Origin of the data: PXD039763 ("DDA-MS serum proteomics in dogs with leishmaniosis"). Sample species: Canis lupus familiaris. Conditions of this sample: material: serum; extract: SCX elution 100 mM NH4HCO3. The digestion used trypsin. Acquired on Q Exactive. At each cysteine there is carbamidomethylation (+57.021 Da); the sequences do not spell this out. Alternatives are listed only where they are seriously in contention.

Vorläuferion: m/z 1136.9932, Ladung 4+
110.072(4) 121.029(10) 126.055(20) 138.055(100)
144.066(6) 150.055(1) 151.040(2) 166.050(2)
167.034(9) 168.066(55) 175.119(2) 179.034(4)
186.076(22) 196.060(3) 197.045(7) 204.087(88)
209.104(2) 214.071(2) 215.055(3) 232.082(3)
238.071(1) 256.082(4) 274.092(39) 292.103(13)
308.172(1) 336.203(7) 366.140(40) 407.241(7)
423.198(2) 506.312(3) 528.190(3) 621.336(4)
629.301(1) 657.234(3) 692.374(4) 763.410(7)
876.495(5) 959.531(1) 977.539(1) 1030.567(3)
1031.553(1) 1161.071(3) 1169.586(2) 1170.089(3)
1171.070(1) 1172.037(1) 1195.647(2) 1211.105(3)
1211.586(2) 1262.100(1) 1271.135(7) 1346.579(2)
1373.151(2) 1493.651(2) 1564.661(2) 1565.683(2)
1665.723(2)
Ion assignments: no ion series assigned
Ranking: no confident match